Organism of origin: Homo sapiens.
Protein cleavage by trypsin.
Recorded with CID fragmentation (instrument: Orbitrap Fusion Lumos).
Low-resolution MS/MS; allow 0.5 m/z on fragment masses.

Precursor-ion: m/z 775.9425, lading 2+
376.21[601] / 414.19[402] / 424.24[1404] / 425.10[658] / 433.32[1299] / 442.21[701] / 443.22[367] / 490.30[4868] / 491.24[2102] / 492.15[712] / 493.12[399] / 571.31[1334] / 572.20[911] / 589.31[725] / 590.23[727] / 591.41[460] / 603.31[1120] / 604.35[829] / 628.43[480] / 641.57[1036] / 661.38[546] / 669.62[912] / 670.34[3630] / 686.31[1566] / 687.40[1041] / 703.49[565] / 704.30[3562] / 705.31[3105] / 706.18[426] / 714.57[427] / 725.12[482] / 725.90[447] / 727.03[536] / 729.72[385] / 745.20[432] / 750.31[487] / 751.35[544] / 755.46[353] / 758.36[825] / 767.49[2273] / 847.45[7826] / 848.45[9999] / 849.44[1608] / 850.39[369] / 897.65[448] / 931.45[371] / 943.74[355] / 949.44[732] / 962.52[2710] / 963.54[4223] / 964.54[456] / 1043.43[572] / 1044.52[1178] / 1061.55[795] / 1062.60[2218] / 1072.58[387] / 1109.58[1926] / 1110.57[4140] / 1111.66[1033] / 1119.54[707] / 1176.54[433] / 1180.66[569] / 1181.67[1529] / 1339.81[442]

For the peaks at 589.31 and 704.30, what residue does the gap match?
Observed difference: 114.99. Matching residue: aspartate (D). Residue mass: 115.03.

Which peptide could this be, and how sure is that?
VLGTAFDPFLGGK(tmt), 0.99

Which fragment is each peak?
- y6, 847.45
- y3, 490.30
- y11(2+), 670.34
- b7, 704.30
- y7, 962.52
- y3 M+1, 491.24
- y8, 1109.58
- b7-H2O, 686.31
- b5-H2O, 424.24
- b6-H2O, 571.31
- y2, 433.32
- b10-NH3, 1044.52
- y4, 603.31
- y10(2+), 641.57
- b10, 1061.55
- b6, 589.31
- b5, 442.21
- y1, 376.21
- b10-H2O, 1043.43
- y9, 1180.66
- y5, 750.31
- a5, 414.19

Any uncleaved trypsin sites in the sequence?
Zero.